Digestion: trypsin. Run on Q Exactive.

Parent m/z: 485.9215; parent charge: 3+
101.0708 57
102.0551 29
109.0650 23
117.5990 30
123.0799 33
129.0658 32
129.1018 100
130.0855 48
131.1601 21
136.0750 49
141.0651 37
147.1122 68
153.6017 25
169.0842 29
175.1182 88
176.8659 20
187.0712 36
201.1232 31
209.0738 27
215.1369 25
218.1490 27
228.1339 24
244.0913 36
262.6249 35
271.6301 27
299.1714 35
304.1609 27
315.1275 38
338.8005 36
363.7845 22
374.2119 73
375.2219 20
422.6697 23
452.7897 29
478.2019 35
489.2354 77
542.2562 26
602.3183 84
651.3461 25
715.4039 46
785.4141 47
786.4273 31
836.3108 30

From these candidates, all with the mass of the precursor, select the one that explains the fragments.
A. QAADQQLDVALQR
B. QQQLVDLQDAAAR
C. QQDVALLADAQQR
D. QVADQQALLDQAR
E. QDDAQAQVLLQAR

D fits best.

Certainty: secure
Peak identities: 175.1182 [y1], 602.3183 [y5], 489.2354 [y4], 374.2119 [y3], 101.0708 [a1], 715.4039 [y6], 315.1275 [int ADQ], 299.1714 [b3], 786.4273 [y7], 542.2562 [b5], 228.1339 [b2]